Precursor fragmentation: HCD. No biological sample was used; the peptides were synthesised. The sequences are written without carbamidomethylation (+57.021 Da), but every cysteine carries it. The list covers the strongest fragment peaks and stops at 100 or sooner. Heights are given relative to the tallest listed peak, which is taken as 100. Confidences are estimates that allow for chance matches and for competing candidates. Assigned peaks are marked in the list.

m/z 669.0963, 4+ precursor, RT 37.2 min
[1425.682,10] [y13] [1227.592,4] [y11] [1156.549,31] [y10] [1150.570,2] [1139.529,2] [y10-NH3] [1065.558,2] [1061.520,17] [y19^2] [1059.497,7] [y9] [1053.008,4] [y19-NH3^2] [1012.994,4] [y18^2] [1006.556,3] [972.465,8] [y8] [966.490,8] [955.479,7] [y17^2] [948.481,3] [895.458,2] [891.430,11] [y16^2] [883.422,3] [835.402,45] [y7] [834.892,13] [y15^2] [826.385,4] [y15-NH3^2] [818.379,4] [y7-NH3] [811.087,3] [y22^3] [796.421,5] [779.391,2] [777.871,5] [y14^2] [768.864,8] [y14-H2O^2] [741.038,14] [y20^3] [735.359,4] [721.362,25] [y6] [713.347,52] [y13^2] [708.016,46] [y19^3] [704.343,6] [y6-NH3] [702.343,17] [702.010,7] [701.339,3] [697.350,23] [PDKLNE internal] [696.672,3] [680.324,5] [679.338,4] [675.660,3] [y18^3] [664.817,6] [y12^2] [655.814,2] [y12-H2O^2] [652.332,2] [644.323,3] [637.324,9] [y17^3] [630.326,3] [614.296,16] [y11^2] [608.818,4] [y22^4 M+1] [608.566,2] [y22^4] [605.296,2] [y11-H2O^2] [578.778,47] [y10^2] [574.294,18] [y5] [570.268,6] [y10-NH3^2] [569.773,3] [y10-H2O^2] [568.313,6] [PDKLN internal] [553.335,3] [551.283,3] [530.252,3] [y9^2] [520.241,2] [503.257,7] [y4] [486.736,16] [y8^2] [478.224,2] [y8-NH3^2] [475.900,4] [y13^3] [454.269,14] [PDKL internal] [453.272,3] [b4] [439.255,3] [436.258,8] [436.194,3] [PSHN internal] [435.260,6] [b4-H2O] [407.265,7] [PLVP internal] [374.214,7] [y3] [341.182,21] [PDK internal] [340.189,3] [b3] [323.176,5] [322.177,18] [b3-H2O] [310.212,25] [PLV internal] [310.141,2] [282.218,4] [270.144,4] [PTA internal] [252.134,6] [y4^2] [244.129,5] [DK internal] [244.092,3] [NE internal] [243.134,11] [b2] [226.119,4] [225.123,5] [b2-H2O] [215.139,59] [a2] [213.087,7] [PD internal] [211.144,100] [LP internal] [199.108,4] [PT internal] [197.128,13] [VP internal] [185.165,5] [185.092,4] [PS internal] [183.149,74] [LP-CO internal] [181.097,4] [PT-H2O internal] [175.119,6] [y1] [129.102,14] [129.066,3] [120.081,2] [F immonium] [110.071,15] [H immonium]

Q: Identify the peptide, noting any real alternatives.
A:
1. ELPLVPDKLNEPTAPSHNFAEQAR | confident, 99%